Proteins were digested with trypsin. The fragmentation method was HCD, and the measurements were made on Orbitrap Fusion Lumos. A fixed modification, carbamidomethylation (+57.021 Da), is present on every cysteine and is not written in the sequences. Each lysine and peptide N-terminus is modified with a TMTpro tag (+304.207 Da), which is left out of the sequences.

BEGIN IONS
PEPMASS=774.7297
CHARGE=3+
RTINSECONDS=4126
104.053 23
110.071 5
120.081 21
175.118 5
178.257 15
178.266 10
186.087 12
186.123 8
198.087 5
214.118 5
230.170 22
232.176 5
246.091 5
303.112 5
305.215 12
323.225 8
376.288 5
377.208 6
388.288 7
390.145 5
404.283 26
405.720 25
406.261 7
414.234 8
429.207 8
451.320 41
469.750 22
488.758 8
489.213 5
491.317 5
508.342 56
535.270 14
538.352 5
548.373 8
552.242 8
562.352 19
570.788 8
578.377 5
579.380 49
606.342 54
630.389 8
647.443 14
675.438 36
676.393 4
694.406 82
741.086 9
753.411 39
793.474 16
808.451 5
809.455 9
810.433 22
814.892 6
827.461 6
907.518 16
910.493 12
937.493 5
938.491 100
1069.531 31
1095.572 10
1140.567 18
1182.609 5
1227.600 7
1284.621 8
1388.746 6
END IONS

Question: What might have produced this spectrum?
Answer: {"VSDFGQMASGMNVDAGK": "99%"}

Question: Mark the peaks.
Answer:
* 104.053 = imm(M)
* 120.081 = imm(F)
* 186.087 = internal-GQ
* 186.123 = internal-NV-CO
* 214.118 = internal-NV
* 246.091 = internal-MN
* 303.112 = internal-GMN
* 305.215 = whole tag
* 376.288 = a1
* 390.145 = internal-SGMN
* 404.283 = b1
* 451.320 = y1
* 491.317 = b2
* 508.342 = y2
* 562.352 = y3-NH3
* 579.380 = y3
* 606.342 = b3
* 676.393 = y4-H2O
* 694.406 = y4
* 753.411 = b4
* 793.474 = y5
* 810.433 = b5
* 907.518 = y6
* 910.493 = a6
* 938.491 = b6
* 1069.531 = b7
* 1095.572 = y8
* 1140.567 = b8
* 1182.609 = y9
* 1227.600 = b9
* 1284.621 = b10

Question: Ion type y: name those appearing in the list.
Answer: y1, y2, y3, y4, y5, y6, y8 and y9.